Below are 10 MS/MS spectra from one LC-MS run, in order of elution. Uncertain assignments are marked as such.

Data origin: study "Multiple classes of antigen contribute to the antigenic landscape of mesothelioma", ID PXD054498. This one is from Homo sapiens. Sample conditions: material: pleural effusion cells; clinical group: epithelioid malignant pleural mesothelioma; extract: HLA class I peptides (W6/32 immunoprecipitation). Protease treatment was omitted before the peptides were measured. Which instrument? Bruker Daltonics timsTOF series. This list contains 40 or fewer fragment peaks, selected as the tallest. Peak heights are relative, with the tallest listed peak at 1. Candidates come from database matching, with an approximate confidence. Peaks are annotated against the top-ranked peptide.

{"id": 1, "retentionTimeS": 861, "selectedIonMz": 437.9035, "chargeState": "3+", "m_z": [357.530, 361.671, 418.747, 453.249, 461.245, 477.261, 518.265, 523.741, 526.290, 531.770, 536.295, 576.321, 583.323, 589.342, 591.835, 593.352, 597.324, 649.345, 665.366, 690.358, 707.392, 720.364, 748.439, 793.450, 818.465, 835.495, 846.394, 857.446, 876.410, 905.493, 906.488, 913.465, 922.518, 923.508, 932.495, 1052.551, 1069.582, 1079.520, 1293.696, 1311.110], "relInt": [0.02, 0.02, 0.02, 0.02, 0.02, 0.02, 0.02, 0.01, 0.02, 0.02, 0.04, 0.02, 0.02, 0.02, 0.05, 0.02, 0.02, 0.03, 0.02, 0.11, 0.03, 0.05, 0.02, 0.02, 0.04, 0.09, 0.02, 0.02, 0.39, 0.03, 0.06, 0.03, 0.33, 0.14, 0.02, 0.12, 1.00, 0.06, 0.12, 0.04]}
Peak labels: none
Rank 1: no reliable match

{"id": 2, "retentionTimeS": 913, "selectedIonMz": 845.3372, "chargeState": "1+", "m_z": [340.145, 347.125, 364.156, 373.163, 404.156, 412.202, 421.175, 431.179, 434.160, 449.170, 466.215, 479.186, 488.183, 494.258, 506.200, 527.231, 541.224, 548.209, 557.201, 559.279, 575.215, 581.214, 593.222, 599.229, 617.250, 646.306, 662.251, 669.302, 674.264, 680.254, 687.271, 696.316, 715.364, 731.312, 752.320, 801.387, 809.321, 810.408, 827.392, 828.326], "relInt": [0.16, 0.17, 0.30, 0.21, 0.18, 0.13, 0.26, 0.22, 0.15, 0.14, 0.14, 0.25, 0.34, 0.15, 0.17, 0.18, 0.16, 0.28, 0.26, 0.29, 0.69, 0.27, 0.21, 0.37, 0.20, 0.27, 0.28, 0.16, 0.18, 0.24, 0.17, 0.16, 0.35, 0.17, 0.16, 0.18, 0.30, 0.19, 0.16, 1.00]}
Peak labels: 575.215 -> b8-H2O | 599.229 -> y6-H2O | 488.183 -> b7-H2O | 662.251 -> b9-H2O | 421.175 -> a6 | 680.254 -> b9 | 593.222 -> b8 | 617.250 -> y6 | 674.264 -> y7 | 506.200 -> b7 | 340.145 -> y3 | 449.170 -> b6
Rank 1: GGGGYGGSSF 0.98
PTMs: none
Mass error: -6.2 ppm
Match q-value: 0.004

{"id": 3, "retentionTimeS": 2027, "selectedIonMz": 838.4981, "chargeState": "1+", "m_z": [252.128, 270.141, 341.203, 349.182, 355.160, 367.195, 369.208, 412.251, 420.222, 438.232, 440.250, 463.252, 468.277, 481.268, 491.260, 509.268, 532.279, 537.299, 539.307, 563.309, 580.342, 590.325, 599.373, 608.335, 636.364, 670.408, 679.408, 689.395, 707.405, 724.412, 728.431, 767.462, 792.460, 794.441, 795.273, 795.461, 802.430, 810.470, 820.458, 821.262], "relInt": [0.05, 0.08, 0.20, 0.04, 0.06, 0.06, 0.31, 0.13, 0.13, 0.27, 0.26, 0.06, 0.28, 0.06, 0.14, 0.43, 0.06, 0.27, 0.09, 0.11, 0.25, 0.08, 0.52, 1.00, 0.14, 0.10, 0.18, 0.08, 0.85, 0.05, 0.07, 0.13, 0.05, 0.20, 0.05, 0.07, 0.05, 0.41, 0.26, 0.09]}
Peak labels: 608.335 -> b7 | 707.405 -> b8 | 599.373 -> y6 | 509.268 -> b6 | 369.208 -> int(PTAV) | 468.277 -> int(PTAVV) | 537.299 -> int(PAPTAV) | 438.232 -> b5 | 580.342 -> a7 | 679.408 -> a8 | 491.260 -> b6-H2O | 420.222 -> b5-H2O | 767.462 -> y8 | 670.408 -> y7 | 270.141 -> int(APT) | 590.325 -> b7-H2O | 689.395 -> b8-H2O | 481.268 -> a6 | 367.195 -> int(PAPT) | 252.128 -> int(APT-H2O)
Rank 1: APAPTAVVL 0.90
PTMs: none
Mass error: -6.2 ppm

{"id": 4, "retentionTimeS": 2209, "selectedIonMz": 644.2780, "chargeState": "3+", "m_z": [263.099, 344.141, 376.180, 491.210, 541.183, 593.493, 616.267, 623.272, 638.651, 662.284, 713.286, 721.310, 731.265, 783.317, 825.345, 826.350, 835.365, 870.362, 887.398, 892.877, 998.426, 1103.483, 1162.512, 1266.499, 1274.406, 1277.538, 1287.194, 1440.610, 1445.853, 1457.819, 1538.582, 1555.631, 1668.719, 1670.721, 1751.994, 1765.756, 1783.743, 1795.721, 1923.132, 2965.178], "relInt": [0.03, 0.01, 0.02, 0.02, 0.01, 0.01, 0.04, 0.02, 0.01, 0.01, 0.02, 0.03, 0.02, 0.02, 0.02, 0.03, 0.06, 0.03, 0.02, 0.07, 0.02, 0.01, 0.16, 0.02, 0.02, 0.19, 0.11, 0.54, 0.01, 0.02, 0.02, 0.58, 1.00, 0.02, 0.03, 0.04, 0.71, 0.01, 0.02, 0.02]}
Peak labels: 1668.719 -> y12 | 1783.743 -> y13 | 1555.631 -> y11 | 1440.610 -> y10 | 1277.538 -> y9 | 1162.512 -> y8 | 616.267 -> y4 | 1765.756 -> y13-H2O | 263.099 -> b2 | 826.350 -> y12-NH3²⁺ | 870.362 -> y6-NH3 | 998.426 -> y7-NH3 | 713.286 -> y5-H2O | 887.398 -> y6 | 376.180 -> b3 | 1538.582 -> y11-NH3 | 491.210 -> b4 | 344.141 -> int(DLD) | 541.183 -> int(DYDF)
Rank 1: FDLDYDFQRDYYDR 0.98
PTMs: none
Mass error: -2.5 ppm
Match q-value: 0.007

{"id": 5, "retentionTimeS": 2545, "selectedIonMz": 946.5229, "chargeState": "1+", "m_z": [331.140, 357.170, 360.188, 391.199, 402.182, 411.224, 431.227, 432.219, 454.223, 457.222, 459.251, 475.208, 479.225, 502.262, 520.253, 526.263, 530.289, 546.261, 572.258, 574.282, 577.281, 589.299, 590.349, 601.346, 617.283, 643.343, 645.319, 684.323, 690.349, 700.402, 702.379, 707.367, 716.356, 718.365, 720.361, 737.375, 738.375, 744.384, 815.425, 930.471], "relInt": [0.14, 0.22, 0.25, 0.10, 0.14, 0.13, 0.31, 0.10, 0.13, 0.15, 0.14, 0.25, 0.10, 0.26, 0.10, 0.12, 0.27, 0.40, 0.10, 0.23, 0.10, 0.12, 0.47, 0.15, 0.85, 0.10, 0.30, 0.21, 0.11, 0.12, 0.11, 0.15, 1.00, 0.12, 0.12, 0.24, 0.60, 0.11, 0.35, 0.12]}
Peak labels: 716.356 -> b7 | 617.283 -> b6 | 590.349 -> y5 | 815.425 -> b8 | 475.208 -> int(DPYV) | 360.188 -> int(PYV) | 357.170 -> b4 | 459.251 -> int(PYVV) | 454.223 -> b5 | 589.299 -> a6
Rank 1: AVADPYVVI 0.95
PTMs: none
Mass error: -1.6 ppm
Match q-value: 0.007

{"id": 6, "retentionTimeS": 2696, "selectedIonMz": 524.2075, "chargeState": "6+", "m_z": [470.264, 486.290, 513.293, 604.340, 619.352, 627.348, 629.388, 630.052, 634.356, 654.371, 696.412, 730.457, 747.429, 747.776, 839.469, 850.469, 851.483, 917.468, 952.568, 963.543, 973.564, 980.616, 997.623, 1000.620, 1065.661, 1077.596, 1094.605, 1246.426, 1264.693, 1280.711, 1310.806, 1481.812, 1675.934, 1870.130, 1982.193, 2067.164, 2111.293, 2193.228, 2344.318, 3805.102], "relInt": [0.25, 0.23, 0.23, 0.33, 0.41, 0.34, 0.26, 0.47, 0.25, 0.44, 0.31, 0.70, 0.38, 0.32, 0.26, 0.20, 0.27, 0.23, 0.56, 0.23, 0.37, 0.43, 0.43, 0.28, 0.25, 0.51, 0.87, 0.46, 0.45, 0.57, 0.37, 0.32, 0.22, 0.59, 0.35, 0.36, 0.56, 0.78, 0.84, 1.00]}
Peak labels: none
Rank 1: unknown

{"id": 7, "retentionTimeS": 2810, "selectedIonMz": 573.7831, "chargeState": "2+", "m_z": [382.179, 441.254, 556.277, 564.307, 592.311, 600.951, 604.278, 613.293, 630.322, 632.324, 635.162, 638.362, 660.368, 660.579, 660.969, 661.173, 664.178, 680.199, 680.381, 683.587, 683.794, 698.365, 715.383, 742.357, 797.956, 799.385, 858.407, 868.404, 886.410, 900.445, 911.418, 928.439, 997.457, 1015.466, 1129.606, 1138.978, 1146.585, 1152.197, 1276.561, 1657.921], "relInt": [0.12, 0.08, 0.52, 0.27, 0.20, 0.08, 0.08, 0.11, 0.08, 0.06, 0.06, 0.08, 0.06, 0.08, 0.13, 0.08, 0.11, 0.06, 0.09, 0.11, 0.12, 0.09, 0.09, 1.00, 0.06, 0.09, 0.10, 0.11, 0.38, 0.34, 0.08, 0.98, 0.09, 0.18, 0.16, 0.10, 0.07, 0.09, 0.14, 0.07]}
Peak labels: none
Rank 1: no confident match

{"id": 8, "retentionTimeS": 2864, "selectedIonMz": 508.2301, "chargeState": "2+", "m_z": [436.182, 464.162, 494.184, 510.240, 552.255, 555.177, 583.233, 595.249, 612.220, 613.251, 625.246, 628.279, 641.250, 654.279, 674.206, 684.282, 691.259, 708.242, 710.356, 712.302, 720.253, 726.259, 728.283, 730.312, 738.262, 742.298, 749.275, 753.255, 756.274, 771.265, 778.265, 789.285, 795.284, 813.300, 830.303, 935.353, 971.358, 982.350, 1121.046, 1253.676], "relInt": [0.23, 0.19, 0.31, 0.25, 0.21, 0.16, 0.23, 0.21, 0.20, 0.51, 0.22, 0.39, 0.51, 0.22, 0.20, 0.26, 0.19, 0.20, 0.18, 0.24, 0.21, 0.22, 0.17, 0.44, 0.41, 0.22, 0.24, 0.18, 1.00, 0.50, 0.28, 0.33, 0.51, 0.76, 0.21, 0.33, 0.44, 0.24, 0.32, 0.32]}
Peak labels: none
Rank 1: not identified

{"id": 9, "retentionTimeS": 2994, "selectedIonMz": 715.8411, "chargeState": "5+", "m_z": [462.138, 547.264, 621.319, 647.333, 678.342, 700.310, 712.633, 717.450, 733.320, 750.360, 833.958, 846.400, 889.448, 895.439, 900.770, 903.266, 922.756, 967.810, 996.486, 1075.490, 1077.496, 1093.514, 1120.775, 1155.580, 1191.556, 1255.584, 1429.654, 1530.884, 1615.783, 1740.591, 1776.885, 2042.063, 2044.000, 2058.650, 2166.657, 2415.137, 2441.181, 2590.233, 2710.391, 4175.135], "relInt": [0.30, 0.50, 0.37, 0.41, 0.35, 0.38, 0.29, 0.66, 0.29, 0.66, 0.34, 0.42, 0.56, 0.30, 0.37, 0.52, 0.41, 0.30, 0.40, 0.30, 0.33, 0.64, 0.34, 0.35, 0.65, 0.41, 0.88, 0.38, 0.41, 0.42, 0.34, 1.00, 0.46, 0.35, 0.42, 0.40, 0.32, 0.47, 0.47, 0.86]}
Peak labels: none
Rank 1: no peptide assigned

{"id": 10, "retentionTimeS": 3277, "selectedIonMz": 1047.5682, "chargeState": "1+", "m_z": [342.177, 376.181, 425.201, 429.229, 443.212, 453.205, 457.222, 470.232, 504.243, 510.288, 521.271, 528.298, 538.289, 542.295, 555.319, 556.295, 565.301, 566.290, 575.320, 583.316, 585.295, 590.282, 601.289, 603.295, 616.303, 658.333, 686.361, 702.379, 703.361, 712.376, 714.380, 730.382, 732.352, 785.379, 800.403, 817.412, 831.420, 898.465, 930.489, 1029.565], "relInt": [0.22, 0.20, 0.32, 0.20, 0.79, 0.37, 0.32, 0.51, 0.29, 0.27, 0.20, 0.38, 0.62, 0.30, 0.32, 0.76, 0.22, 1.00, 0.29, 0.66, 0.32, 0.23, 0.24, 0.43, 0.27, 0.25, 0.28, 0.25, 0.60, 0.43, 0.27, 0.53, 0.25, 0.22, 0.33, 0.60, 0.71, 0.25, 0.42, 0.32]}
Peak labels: 443.212 -> b4 | 556.295 -> b5 | 831.420 -> b7 | 538.289 -> b5-H2O | 703.361 -> b6 | 930.489 -> b8 | 528.298 -> a5 | 1029.565 -> p-H2O | 425.201 -> b4-H2O | 504.243 -> int(DIFQ) | 702.379 -> y6-H2O | 376.181 -> int(DIF)
Rank 1: EVVDIFQVV 0.95
PTMs: none
Mass error: -3.7 ppm
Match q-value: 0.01